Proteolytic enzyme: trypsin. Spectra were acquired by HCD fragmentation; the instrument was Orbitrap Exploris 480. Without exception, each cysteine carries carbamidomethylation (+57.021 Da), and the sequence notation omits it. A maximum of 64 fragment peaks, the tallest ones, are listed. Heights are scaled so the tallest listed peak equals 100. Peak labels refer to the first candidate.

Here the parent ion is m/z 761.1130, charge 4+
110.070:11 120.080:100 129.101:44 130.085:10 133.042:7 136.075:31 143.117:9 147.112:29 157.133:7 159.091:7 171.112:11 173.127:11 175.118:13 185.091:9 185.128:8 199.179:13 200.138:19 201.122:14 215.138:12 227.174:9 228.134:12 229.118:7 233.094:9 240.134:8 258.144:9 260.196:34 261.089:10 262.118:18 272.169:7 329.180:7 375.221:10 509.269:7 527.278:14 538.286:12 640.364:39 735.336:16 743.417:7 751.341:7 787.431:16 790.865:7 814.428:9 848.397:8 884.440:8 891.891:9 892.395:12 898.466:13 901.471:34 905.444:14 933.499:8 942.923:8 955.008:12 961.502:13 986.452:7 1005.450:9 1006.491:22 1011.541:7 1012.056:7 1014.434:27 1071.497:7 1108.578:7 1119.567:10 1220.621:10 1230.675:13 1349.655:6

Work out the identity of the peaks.
147.112 y1 +K | 260.196 y2 +L | 375.221 y3 +D | 538.286 y4 +Y | 814.428 y6 +YI | 1220.621 y9 +YDK | 1349.655 y10 +E | 790.865 y12^2 +CA | 891.891 y14^2 +SD | 1014.434 y17^2 +GST | 258.144 b2 +KE | 329.180 b3 +A | 527.278 b5 +PT | 640.364 b6 +I | 787.431 b7 +F | 901.471 b8 +N | 129.101 y1-H2O | 130.085 y1-NH3 | 1005.450 y17-H2O^2 | 240.134 b2-H2O | 509.269 b5-H2O | 884.440 b8-NH3 | 143.117 IG-CO internal | 171.112 IG internal | 200.138 NI-CO internal | 201.122 DL-CO internal | 215.138 TI internal | 228.134 NI internal | 229.118 DL internal | 262.118 FN internal | 120.080 F immonium | 133.042 C(cam) immonium | 136.075 Y immonium | 892.395 y14^2+i

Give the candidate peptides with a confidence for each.
1) KEAPTIFNIGSTSDCAEYDKYIYDLK - 99%

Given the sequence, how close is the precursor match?
Referenced to the computed m/z of 761.1167, the error is -4.8 ppm.

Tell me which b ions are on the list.
b2, b3, b5, b6, b7 and b8.